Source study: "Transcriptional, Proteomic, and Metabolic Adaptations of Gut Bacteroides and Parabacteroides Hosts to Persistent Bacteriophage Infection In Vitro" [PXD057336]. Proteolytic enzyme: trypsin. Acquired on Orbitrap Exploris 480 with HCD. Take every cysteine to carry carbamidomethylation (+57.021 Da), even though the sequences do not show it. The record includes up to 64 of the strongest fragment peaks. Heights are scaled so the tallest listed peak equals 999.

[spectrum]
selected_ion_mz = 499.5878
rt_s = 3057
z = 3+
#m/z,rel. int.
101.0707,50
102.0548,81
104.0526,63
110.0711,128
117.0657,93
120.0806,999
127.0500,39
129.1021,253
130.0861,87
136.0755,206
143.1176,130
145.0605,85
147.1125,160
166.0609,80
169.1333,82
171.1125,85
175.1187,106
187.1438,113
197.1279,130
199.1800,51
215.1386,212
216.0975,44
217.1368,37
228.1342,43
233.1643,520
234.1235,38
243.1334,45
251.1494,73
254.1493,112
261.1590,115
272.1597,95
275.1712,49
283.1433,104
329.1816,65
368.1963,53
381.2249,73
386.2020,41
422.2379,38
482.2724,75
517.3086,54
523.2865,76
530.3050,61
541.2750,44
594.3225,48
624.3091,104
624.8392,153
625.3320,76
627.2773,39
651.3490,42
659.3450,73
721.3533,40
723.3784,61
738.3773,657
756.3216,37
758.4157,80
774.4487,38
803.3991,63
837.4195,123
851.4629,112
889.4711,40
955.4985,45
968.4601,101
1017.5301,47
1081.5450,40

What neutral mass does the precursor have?
Computed: 1495.742 Da. Method: (m/z − 1.00728) × 3.

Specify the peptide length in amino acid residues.
14 residues in total.

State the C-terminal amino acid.
K (lysine).

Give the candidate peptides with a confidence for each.
GSGTILMNVENPHK [firm, 99%]

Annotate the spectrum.
y1 (147.1125), y3 (381.2249), y5 (624.3091), y6 (723.3784), y7 (837.4195), y8 (968.4601), y9 (1081.5450), y9++ (541.2750), b2 (145.0605), y1-H2O (129.1021), y1-NH3 (130.0861), b2-H2O (127.0500), a2 (117.0657), imm(E) (102.0548), imm(M) (104.0526), imm(H) (110.0711)

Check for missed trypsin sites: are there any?
There are none.

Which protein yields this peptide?
Beta-galactosidase (lacZ_10, A0A6N2VQD7, Bacteroides intestinalis), residues 289 to 302 (not unique: other genes encoding it, 7).

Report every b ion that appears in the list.
b2.

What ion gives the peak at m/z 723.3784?
m/z 723.3784 is labelled y6, which refers to the last 6 residues (VENPHK), charge 1+.